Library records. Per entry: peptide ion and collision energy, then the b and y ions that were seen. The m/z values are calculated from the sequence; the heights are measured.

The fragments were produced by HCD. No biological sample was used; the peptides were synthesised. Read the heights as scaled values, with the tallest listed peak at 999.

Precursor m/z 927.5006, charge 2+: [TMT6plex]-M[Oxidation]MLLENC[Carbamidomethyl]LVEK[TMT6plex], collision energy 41
- 1346.76	50 <y9+>
- 1233.67	100 <y8+>
- 1137.53	40 <b7+>
- 1120.59	150 <y7+>
- 991.54	190 <y6+>
- 977.50	50 <b6+>
- 877.50	160 <y5+>
- 863.46	70 <b5+>
- 734.41	90 <b4+>
- 717.47	240 <y4+>
- 621.33	150 <b3+>
- 604.39	420 <y3+>
- 508.25	310 <b2+>
- 505.32	669 <y2+>
- 439.25	30 <y5++>
- 376.28	999 <y1+>

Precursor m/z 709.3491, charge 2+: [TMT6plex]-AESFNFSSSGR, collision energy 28
- 1186.56	140 <b9+>
- 1117.49	539 <y10+>
- 1099.53	210 <b8+>
- 1012.49	390 <b7+>
- 988.45	819 <y9+>
- 925.46	430 <b6+>
- 901.42	210 <y8+>
- 778.39	699 <b5+>
- 754.35	220 <y7+>
- 664.35	380 <b4+>
- 640.30	190 <y6+>
- 517.28	340 <b3+>
- 493.24	240 <y5+>
- 430.25	999 <b2+>
- 406.20	110 <y4+>
- 319.17	120 <y3+>
- 301.21	729 <b1+>
- 232.14	150 <y2+>
- 175.12	380 <y1+>

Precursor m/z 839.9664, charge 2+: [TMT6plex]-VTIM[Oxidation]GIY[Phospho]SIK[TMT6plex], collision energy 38
- 1350.69	40 <y9+>
- 1136.56	50 <y7+>
- 1103.54	50 <b7+>
- 989.53	430 <y6+>
- 932.51	80 <y5+>
- 860.51	60 <b6+>
- 819.42	290 <y4+>
- 747.43	70 <b5+>
- 690.41	100 <b4+>
- 576.39	330 <y3+>
- 568.78	30 <y7++>
- 543.37	569 <b3+>
- 489.36	260 <y2+>
- 430.29	859 <b2+>
- 376.28	999 <y1+>
- 329.24	919 <b1+>

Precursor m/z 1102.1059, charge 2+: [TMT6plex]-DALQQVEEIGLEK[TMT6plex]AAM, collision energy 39
- 1859.01	10 <y15+>
- 1674.89	20 <y13+>
- 1554.82	40 <b12+>
- 1546.83	40 <y12+>
- 1425.78	40 <b11+>
- 1418.78	70 <y11+>
- 1319.71	110 <y10+>
- 1312.69	80 <b10+>
- 1255.67	130 <b9+>
- 1190.67	80 <y9+>
- 1142.59	290 <b8+>
- 1061.62	120 <y8+>
- 1027.58	40 <b15++>
- 1013.55	260 <b7+>
- 992.06	80 <b14++>
- 956.54	130 <b13++>
- 948.54	350 <y7+>
- 891.52	90 <y6+>
- 884.50	280 <b6+>
- 785.44	639 <b5+>
- 778.43	190 <y5+>
- 657.38	679 <b4+>
- 649.39	350 <y4+>
- 529.32	769 <b3+>
- 416.23	999 <b2+>
- 345.20	819 <b1+>

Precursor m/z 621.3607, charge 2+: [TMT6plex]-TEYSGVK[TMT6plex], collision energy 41
- 911.50	120 <y6+>
- 866.45	360 <b6+>
- 782.46	460 <y5+>
- 767.38	440 <b5+>
- 710.36	140 <b4+>
- 623.32	450 <b3+>
- 619.40	270 <y4+>
- 532.37	320 <y3+>
- 475.34	110 <y2+>
- 460.26	819 <b2+>
- 376.28	999 <y1+>
- 331.22	400 <b1+>

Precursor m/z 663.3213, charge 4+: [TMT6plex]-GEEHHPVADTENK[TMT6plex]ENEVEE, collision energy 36
- 1073.53	13 <b15++>
- 835.07	63 <b18+++>
- 819.39	493 <b5+>
- 818.38	13 <y12++>
- 792.06	164 <b17+++>
- 773.36	76 <b12++>
- 759.04	999 <b16+++>
- 716.34	632 <b11++>
- 716.02	329 <b15+++>
- 682.34	911 <b4+>
- 678.01	443 <b14+++>
- 651.82	114 <b10++>
- 635.00	443 <b13+++>
- 601.29	392 <b9++>
- 545.28	253 <b3+>
- 543.78	190 <b8++>
- 515.91	13 <b12+++>
- 508.26	354 <b7++>
- 477.89	25 <b11+++>
- 458.73	139 <b6++>
- 434.88	25 <b10+++>
- 416.23	63 <b2+>
- 410.20	847 <b5++>
- 401.20	63 <b9+++>
- 376.17	63 <y3+>
- 341.67	63 <b4++>
- 277.10	215 <y2+>
- 148.06	430 <y1+>

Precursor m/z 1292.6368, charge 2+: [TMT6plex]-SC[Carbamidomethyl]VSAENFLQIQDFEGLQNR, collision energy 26
- 1721.84	92 <b13+>
- 1607.82	31 <y13+>
- 1478.75	61 <b11+>
- 1460.75	61 <y12+>
- 1365.67	122 <b10+>
- 1347.67	122 <y11+>
- 1237.61	194 <b9+>
- 1219.61	133 <y10+>
- 1124.52	153 <b8+>
- 1106.52	204 <y9+>
- 978.46	153 <y8+>
- 977.46	122 <b7+>
- 863.44	999 <y7+>
- 734.37	143 <b5+>
- 716.37	122 <y6+>
- 663.33	163 <b4+>
- 587.33	459 <y5+>
- 576.30	285 <b3+>
- 530.30	31 <y4+>
- 477.23	133 <b2+>
- 417.22	112 <y3+>
- 317.20	112 <b1+>
- 289.16	82 <y2+>
- 175.12	122 <y1+>

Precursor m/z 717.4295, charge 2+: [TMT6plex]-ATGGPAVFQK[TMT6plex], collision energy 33
- 1133.65	300 <y9+>
- 1058.58	140 <b9+>
- 1032.60	210 <y8+>
- 975.58	130 <y7+>
- 930.52	170 <b8+>
- 918.56	220 <y6+>
- 783.46	480 <b7+>
- 750.47	190 <y4+>
- 684.39	380 <b6+>
- 651.40	779 <y3+>
- 613.35	40 <b5+>
- 567.33	30 <y9++>
- 516.30	509 <b4+>
- 504.33	460 <y2+>
- 459.78	30 <y6++>
- 459.28	310 <b3+>
- 402.26	539 <b2+>
- 376.28	799 <y1+>
- 301.21	999 <b1+>

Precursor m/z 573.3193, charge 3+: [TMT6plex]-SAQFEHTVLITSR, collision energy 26
- 926.54	250 <y8+>
- 792.41	999 <b5+>
- 789.48	999 <y7+>
- 688.44	874 <y6+>
- 663.37	375 <b4+>
- 621.84	375 <b9++>
- 589.37	749 <y5+>
- 565.30	375 <b8++>
- 528.30	375 <y9++>
- 515.76	874 <b7++>
- 476.28	375 <y4+>
- 465.24	999 <b6++>
- 463.77	749 <y8++>
- 363.20	125 <y3+>
- 175.12	375 <y1+>

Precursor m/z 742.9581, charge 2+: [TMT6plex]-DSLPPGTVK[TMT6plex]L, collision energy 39
- 1140.72	30 <y9+>
- 1053.69	30 <y8+>
- 996.56	20 <b8+>
- 940.60	689 <y7+>
- 843.55	360 <y6+>
- 796.44	20 <b6+>
- 746.50	130 <y5+>
- 689.48	50 <y4+>
- 677.41	60 <b9++>
- 642.37	100 <b4+>
- 588.43	110 <y3+>
- 545.31	709 <b3+>
- 489.36	280 <y2+>
- 470.81	250 <y7++>
- 432.23	999 <b2+>
- 422.28	100 <y6++>
- 345.20	400 <b1+>

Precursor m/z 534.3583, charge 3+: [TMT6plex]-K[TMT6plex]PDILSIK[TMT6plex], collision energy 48
- 1014.64	30 <y7+>
- 912.59	20 <b4+>
- 802.56	30 <y5+>
- 799.51	80 <b3+>
- 689.48	70 <y4+>
- 587.43	110 <b1+>
- 576.39	170 <y3+>
- 556.86	30 <b6++>
- 513.34	40 <b5++>
- 489.36	100 <y2+>
- 456.80	80 <b4++>
- 400.26	999 <b3++>
- 376.28	340 <y1+>
- 294.22	70 <b1++>

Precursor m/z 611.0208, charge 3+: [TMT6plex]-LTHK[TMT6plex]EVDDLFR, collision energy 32
- 828.97	200 <b10++>
- 755.44	266 <b9++>
- 744.90	266 <y10++>
- 698.90	999 <b8++>
- 694.38	67 <y9++>
- 641.38	400 <b7++>
- 625.85	67 <y8++>
- 550.30	333 <y4+>
- 534.33	133 <b5++>
- 469.81	67 <b4++>
- 444.30	67 <b2+>
- 435.27	533 <y3+>
- 343.25	133 <b1+>
- 175.12	333 <y1+>

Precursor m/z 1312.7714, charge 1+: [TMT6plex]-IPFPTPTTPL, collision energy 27
- 1181.68	20 <b9+>
- 1084.62	230 <b8+>
- 983.58	70 <b7+>
- 970.52	999 <y9+>
- 873.47	40 <y8+>
- 785.48	370 <b5+>
- 726.40	210 <y7+>
- 684.43	20 <b4+>
- 587.38	320 <b3+>
- 528.30	170 <y5+>
- 440.31	30 <b2+>
- 343.25	260 <b1+>
- 330.20	10 <y3+>
- 229.15	20 <y2+>